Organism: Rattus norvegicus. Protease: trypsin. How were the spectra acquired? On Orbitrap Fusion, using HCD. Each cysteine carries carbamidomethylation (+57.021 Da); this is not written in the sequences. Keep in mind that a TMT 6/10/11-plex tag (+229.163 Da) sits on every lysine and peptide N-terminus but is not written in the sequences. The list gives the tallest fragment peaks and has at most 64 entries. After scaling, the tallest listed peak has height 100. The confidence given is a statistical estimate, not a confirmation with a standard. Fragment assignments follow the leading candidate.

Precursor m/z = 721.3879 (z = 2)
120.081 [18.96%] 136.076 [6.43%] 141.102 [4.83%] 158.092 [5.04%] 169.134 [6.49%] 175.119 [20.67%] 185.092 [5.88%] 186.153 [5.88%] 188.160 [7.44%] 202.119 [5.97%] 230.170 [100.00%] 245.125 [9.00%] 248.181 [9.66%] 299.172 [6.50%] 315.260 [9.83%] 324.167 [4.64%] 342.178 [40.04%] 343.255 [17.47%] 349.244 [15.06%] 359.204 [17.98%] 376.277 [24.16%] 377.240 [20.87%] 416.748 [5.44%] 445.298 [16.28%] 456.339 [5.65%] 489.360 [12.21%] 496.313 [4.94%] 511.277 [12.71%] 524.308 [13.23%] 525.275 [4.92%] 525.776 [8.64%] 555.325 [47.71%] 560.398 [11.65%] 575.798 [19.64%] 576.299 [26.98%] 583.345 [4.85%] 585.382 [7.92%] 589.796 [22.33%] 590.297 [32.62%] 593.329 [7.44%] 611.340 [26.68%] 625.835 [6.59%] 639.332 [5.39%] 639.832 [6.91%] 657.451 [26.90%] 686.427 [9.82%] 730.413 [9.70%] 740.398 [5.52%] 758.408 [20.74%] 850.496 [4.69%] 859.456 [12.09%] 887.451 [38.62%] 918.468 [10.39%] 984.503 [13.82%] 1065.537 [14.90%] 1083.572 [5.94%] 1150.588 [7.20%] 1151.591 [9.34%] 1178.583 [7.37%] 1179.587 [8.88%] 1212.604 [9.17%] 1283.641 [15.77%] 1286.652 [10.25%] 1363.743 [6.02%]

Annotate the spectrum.
175.12 y1, 359.20 y3, 555.33 y5, 918.47 y8, 1065.54 y9, 377.24 b1, 524.31 b2, 611.34 b3, 758.41 b4, 887.45 b5, 984.50 b6, 1083.57 b7, 158.09 y1-NH3, 245.13 y2-NH3, 342.18 y3-NH3, 593.33 b3-H2O, 740.40 b4-H2O, 349.24 a1, 496.31 a2, 583.35 a3, 730.41 a4, 859.46 a5, 120.08 immonium F, 230.17 tag ion

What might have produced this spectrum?
FFSFEPVPSR
Conf.: very high, 99%